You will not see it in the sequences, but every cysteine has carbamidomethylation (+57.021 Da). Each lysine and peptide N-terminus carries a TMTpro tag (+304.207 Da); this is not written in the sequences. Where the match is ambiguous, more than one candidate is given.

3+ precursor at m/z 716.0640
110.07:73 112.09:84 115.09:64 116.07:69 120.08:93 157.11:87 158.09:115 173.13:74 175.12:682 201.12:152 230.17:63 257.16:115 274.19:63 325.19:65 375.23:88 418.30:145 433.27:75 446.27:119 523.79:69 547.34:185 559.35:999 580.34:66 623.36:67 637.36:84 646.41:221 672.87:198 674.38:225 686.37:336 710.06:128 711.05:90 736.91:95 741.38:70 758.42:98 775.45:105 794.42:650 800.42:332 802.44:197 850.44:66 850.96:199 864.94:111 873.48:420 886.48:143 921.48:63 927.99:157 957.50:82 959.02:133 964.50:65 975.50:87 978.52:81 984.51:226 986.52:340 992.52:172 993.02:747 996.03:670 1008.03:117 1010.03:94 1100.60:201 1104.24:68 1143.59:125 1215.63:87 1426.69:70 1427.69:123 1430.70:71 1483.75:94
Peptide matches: {"LEVERDNLAQDLATVR": "99%"}
Molecular formula: C85[13C]7H157N25[15N]2O31
Backbone bonds with an ion: 14 of 15
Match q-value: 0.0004
From protein: Glial fibrillary acidic protein (GFAP, P14136)
Precursor neutral mass: 2145.170 Da
Assignments: 175.12 (y1), 274.19 (y2), 375.23 (y3), 446.27 (y4), 559.35 (y5), 674.38 (y6), 802.44 (y7), 873.48 (y8), 1100.60 (y10), 1215.63 (y11), 686.37 (y12++), 800.42 (y14++), 864.94 (y15++), 418.30 (b1), 547.34 (b2), 646.41 (b3), 775.45 (b4), 523.79 (b6++), 637.36 (b8++), 672.87 (b9++), 736.91 (b10++), 794.42 (b11++), 850.96 (b12++), 886.48 (b13++), 157.11 (y1-H2O), 158.09 (y1-NH3), 257.16 (y2-NH3), 1483.75 (y13-NH3), 1143.59 (b7-NH3), 927.99 (b14-H2O++), 710.06 (parent-H2O+++), 173.13 (TV-CO internal), 201.12 (TV internal), 112.09 (imm R-NH3)

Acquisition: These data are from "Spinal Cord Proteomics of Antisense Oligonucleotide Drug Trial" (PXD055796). Species of origin: Homo sapiens. Recorded for this sample: run type: fraction series; material: spinal cord tissue; extract: high-pH reversed-phase peptide fraction; fraction: 60. Enzyme: trypsin. Instrument used: Orbitrap Astral. Fragmentation used: HCD.